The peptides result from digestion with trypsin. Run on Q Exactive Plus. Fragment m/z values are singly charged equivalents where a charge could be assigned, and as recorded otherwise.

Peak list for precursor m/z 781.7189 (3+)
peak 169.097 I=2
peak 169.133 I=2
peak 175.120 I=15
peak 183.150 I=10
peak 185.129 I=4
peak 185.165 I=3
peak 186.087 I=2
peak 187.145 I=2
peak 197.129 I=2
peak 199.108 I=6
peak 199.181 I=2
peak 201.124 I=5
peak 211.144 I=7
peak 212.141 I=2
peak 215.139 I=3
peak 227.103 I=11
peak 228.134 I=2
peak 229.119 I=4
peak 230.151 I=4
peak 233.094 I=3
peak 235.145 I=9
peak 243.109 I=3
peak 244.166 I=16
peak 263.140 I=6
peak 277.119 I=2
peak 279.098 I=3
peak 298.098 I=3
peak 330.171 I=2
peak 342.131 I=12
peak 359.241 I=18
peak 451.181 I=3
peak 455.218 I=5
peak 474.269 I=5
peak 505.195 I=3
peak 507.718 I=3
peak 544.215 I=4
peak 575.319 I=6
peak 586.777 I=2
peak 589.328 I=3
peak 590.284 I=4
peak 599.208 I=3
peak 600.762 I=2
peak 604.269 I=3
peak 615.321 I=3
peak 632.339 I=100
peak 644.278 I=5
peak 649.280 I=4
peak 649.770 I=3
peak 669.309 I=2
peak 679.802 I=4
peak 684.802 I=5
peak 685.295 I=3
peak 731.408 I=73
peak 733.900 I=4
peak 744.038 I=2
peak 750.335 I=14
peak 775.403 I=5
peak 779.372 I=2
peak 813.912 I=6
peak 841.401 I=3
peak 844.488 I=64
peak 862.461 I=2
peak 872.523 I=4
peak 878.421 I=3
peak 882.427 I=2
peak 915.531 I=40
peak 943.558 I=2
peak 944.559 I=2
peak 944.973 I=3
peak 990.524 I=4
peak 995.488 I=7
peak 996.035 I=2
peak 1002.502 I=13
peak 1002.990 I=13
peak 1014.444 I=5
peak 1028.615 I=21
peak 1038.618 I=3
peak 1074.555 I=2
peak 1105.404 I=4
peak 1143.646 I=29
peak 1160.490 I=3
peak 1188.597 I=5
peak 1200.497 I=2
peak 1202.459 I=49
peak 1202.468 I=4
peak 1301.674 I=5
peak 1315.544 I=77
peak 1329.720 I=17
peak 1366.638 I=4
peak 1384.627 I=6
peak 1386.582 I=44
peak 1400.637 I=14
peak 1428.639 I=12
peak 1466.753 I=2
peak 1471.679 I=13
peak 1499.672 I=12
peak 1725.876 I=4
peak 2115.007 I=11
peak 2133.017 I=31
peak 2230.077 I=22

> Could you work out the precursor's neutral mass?
Subtract 1.00728 from the m/z and multiply the result by 3: 2342.135 Da.

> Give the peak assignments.
mz,ion
175.120,y1 +R
359.241,y3 +AL
474.269,y4 +D
575.319,y5 +T
632.339,y6 +G
731.408,y7 +V
844.488,y8 +L
915.531,y9 +A
1028.615,y10 +L
1143.646,y11 +D
1329.720,y12 +W
733.900,y13^2 +H
813.912,y14^2 +C(+57.02)
1725.876,y15 +V
944.973,y16^2 +Y
1002.502,y17^2 +D
2133.017,y18 +E
2230.077,y19 +P
211.144,b2 +LP
455.218,b4 +ED
1014.444,b8
507.718,b8^2
1200.497,b9 +W
600.762,b9^2
1315.544,b10 +D
1428.639,b11 +L
1499.672,b12 +A
750.335,b12^2
615.321,y6-17
2115.007,y18-18
649.280,b10-18^2
183.150,a2
1400.637,a11
1471.679,a12
185.129,internal-LA
199.108,internal-PE-28
201.124,internal-DL-28
227.103,internal-PE
229.119,internal-DL
235.145,internal-YV-28
263.140,internal-YV
279.098,internal-DY
298.098,internal-C(+57.02)H
342.131,internal-PED
505.195,internal-PEDY
599.208,internal-C(+57.02)HWD
604.269,internal-PEDYV

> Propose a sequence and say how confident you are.
1. LPEDYVC(+57.02)HWDLALVGTDALR	0.99

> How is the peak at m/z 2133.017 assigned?
m/z 2133.017: y18, the last 18 residues (EDYVCHWDLALVGTDALR), charge 1+.